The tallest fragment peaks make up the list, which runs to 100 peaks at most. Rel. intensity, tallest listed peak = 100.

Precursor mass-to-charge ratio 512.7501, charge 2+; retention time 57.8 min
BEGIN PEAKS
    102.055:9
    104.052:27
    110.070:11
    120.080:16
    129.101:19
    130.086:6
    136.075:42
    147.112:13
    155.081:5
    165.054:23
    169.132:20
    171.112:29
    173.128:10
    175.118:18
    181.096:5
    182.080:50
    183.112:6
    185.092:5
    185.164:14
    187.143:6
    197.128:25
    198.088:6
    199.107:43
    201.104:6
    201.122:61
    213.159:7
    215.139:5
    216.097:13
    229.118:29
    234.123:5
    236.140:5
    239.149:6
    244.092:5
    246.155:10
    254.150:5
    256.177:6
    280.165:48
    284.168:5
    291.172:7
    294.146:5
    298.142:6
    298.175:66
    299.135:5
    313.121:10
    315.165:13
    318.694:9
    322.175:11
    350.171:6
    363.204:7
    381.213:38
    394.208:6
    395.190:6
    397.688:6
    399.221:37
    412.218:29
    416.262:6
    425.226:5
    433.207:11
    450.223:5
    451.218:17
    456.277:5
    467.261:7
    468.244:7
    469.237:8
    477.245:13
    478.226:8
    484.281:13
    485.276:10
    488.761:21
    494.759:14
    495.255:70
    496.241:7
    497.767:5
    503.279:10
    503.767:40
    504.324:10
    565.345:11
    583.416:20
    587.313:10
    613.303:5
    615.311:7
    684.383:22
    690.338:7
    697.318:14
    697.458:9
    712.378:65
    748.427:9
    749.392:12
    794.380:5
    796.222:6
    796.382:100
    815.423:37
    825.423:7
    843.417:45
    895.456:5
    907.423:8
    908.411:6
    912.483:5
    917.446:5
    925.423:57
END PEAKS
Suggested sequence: VEVRPMMY
Est. probability: 99%
Elemental formula: C45H73N11O12S2
Monoisotopic mass: 1023.4882 Da
Matched intensity: 36%
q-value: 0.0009
Source protein: Dihydrolipoyllysine-residue succinyltransferase component of 2-oxoglutarate dehydrogenase complex, mitochondrial (DLST, P36957)
Precursor neutral mass: 1023.486 Da
Order not fixed by the main ion series: none
Ion assignments: 102.06 [Imm-E], 104.05 [Imm-M], 136.08 [Imm-Y], 182.08 [y1], 201.12 [a2], 229.12 [b2], 291.17 [b5++], 313.12 [y2], 467.26 [b4-NH3], 484.28 [b4], 684.38 [a6], 697.32 [y5], 712.38 [b6], 796.38 [y6], 815.42 [a7], 843.42 [b7], 925.42 [y7]

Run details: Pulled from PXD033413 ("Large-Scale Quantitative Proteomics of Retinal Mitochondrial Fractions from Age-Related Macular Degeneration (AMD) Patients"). The sample derives from Homo sapiens. Enzymatic digestion was performed using trypsin. Instrument of acquisition: Orbitrap Fusion Lumos.